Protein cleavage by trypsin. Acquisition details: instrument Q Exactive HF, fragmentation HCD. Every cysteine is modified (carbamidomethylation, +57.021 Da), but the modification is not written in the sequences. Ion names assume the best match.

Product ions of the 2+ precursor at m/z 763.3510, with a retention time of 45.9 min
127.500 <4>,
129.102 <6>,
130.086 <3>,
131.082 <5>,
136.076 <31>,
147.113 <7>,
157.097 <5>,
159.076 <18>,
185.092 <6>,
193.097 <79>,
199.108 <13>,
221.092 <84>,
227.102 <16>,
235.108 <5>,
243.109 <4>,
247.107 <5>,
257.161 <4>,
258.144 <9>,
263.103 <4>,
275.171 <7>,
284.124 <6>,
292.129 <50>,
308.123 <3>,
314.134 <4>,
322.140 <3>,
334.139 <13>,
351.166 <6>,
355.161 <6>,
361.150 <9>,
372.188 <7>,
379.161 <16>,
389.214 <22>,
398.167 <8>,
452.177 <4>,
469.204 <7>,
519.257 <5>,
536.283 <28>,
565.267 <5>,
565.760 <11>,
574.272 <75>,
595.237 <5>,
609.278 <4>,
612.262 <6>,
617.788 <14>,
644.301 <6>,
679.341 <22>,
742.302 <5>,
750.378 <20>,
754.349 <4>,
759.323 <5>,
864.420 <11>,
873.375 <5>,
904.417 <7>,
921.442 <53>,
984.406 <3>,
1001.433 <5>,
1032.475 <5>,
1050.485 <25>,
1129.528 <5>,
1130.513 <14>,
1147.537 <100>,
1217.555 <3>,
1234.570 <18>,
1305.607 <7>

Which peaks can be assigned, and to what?
147.113 y1, 275.171 y2, 389.214 y3, 536.283 y4, 679.341 y5, 750.378 y6, 864.420 y7, 921.442 y8, 1050.485 y9, 1147.537 y10, 574.272 y10++, 1234.570 y11, 617.788 y11++, 1305.607 y12, 221.092 b2, 292.129 b3, 379.161 b4, 129.102 y1-H2O, 130.086 y1-NH3, 257.161 y2-H2O, 258.144 y2-NH3, 372.188 y3-NH3, 519.257 y4-NH3, 904.417 y8-NH3, 1032.475 y9-H2O, 1129.528 y10-H2O, 1130.513 y10-NH3, 565.267 y10-H2O++, 565.760 y10-NH3++, 609.278 y11-NH3++, 644.301 y12-H2O++, 361.150 b4-H2O, 193.097 a2, 351.166 a4, 754.349 precursor-H2O++, 131.082 AS-CO internal, 157.097 SP-CO internal, 159.076 AS internal, 185.092 SP internal, 199.108 PE-CO internal, 227.102 PE internal, 235.108 YA internal, 243.109 NQ internal, 284.124 PEG internal, 314.134 SPE internal, 322.140 YAS internal, 398.167 PEGN internal, 469.204 PEGNA internal, 612.262 PEGNAE[Methyl] internal, 136.076 Imm-Y

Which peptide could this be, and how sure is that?
GYASPEGNAE[Methyl]FNQK (0.90)

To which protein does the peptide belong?
Putative immunoreactive 43 kDa antigen PG32 (PBR_2501, D8DZE1), residues 312 to 325.

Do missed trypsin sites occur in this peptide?
No site was missed.

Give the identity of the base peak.
The m/z 1147.537 peak is y10, meaning the last 10 residues (PEGNAEFNQK), charge 1+.